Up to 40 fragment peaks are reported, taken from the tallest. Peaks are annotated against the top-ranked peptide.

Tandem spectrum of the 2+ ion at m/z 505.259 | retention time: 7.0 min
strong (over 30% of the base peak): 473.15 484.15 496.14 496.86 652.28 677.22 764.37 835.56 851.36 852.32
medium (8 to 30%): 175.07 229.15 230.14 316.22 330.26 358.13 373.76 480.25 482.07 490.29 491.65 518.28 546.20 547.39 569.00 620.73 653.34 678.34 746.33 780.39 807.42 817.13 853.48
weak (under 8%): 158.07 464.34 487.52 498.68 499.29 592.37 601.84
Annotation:
175.07 → y1 +R
464.34 → y4 +MSA
652.28 → y6 +GM
358.13 → b1 +[+229.1629]-Q
546.20 → b3 +GM
677.22 → b4 +M
764.37 → b5 +S
835.56 → b6 +A
158.07 → y1-NH3
229.15 → y2-NH3
746.33 → b5-H2O
330.26 → a1
518.28 → a3
496.14 → precursor-H2O 2+
547.39 → b3 isotope
653.34 → y6 isotope
678.34 → b4 isotope
Best match: [+229.1629]-QGMMSAR (95%)
Modifications: a TMT 6/10/11-plex tag on the N-terminus; Theoretical neutral mass: 1008.5048 Da; Explained intensity: 39%; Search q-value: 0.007; Species: Homo sapiens; Neutral mass: 1008.503 Da; Order not fixed by the main ion series: G2-M3

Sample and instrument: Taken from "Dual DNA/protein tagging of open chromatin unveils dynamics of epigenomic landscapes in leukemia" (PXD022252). The sample under study is from Homo sapiens. Sample conditions: material: nuclear lysate; extract: streptavidin enrichment of biotin-tagged chromatin proteins. Digestion of the proteins employed trypsin. Spectra were recorded on LTQ Orbitrap using CID fragmentation. MS2 resolution: low (0.5 m/z tolerance).